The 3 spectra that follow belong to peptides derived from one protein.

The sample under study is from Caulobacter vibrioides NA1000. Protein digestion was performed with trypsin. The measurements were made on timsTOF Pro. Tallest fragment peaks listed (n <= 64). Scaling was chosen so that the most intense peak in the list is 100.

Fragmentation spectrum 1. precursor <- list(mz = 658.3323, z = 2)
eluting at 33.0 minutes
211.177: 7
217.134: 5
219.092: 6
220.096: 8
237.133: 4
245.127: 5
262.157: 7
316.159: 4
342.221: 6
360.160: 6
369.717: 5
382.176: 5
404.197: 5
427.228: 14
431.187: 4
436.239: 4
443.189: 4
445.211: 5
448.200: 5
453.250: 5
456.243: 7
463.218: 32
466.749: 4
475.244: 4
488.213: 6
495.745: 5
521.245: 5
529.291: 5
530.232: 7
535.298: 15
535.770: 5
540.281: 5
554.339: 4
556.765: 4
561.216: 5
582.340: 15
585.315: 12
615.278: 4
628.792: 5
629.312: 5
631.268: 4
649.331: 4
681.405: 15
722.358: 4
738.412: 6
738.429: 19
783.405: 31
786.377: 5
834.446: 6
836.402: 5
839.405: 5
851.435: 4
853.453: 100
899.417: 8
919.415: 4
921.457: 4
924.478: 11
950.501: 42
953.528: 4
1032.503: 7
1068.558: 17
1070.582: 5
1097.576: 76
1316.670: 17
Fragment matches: {"853.453": "b8", "1097.576": "b10", "950.501": "b9", "463.218": "y4", "738.429": "b7", "681.405": "b6", "582.340": "b5", "427.228": "b8(2+)", "540.281": "b10-H2O(2+)", "245.127": "internal PF", "369.717": "b7(2+)", "445.211": "y4-H2O", "217.134": "internal PF-CO", "649.331": "precursor-H2O(2+)", "466.749": "b9-H2O(2+)", "554.339": "a5", "237.133": "b2-NH3"}
Rank 1: RPTVQVGDPFAE (99%)

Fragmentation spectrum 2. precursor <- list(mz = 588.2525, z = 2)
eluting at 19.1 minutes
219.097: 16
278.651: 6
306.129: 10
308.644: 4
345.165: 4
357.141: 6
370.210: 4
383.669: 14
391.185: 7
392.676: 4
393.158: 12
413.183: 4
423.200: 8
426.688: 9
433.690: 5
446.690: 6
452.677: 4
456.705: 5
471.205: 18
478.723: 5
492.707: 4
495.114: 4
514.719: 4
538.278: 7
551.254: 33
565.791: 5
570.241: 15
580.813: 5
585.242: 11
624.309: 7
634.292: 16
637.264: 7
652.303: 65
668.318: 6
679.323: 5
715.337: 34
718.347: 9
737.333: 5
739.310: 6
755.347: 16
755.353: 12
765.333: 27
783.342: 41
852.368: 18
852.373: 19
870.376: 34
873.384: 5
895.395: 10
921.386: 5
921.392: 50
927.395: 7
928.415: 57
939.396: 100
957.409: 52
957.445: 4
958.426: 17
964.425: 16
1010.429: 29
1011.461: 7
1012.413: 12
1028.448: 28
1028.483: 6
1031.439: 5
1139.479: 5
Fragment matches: {"939.396": "b10-H2O", "652.303": "b7", "957.409": "b10", "783.342": "b8", "870.376": "b9", "551.254": "b6", "1010.429": "b11-H2O", "1028.448": "b11", "765.333": "b8-H2O", "852.368": "b9-H2O", "219.097": "y2", "634.292": "b7-H2O", "755.347": "a8", "393.158": "y4", "306.129": "y3", "426.688": "b9-H2O(2+)", "423.200": "b4", "624.309": "a7", "514.719": "b11(2+)"}
Rank 1: DGIHGATMSSAE (99%)

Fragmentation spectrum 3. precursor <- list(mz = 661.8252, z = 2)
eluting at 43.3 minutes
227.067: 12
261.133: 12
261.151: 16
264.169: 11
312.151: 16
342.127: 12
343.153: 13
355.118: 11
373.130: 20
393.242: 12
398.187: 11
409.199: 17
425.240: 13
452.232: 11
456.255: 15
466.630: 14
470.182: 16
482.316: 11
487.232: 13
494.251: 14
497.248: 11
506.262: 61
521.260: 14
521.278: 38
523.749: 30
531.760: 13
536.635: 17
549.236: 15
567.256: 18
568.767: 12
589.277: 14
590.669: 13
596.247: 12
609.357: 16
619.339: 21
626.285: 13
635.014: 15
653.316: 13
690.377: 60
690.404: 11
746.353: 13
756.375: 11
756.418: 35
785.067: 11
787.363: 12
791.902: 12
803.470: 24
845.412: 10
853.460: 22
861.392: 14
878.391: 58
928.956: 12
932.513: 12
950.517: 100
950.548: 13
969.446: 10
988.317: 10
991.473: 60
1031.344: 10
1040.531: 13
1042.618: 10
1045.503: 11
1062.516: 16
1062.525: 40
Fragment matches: {"950.517": "y9", "506.262": "internal PPPVD", "991.473": "b10", "878.391": "b9", "756.418": "y7", "853.460": "y8", "373.130": "b4", "470.182": "b5", "609.357": "internal PVDLAL", "1062.516": "b11", "549.236": "b6-H2O", "425.240": "internal PVDL", "653.316": "precursor-NH3(2+)", "227.067": "b2-H2O", "932.513": "y9-H2O", "355.118": "b4-H2O"}
Rank 1: EDGAPPPVDLALE (99%)

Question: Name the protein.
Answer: Phosphoribosylformylglycinamidine synthase subunit PurL (purL, Q9A5F0).

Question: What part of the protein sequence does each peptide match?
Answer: DGIHGATMSSAE (219-230), RPTVQVGDPFAE (239-250), EDGAPPPVDLALE (601-613).

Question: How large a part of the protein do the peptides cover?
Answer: 37 of 739 residues covered (5%).